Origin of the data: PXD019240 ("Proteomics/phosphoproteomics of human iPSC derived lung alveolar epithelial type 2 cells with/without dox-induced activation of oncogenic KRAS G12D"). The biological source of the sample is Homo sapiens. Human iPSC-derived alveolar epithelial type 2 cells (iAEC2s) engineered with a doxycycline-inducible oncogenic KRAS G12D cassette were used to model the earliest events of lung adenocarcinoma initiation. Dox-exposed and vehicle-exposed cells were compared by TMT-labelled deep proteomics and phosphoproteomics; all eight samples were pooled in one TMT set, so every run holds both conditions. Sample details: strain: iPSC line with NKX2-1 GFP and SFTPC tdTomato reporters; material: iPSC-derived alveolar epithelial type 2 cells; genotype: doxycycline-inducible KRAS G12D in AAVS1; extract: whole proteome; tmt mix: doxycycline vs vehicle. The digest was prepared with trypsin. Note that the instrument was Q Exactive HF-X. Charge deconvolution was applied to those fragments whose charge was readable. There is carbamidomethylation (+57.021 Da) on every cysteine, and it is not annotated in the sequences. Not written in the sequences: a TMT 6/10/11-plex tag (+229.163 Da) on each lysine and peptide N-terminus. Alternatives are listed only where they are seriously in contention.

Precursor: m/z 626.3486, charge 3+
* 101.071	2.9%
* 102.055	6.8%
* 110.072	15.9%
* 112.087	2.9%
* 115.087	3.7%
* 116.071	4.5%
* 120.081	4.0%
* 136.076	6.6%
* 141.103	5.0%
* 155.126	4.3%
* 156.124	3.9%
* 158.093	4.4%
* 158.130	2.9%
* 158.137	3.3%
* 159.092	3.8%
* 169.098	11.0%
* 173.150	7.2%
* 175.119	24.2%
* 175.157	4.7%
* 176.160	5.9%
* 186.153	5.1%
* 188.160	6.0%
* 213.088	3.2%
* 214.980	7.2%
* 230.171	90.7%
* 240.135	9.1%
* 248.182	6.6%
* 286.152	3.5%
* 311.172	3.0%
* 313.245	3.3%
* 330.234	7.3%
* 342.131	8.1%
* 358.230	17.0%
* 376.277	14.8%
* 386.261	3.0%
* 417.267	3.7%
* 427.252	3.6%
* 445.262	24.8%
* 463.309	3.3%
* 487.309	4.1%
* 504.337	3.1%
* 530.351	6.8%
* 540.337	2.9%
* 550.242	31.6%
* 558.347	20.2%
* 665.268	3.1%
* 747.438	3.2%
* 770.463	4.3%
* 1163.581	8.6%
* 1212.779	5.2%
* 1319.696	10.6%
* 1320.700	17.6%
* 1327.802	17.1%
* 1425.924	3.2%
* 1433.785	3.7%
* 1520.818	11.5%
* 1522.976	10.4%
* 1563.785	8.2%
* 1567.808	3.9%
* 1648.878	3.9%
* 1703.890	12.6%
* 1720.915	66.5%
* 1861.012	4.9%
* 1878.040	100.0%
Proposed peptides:
  QSLPSLKDSCQR (99%)
Molecular formula: C73[13C]8H139N21[15N]2O25S
Calculated monoisotopic mass: 1876.0242 Da
Error: -0.1 ppm
Bond coverage: 6 of 11
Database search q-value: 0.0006
Taxon: Homo sapiens
Order not shown by the fragments: P4-K7, S9-Q11
Annotated peaks: y1 (175.119) | y4 (550.242) | y5 (665.268) | y9 (1319.696) | b1 (358.230) | b2 (445.262) | b3 (558.347) | b7 (1212.779) | b8 (1327.802) | y1-NH3 (158.093) | y2-NH3 (286.152) | b2-H2O (427.252) | b3-H2O (540.337) | a1 (330.234) | a2 (417.267) | a3 (530.351) | internal-PSLKD (770.463) | imm(Q) (101.071) | imm(R-NH3) (112.087) | whole tag (230.171)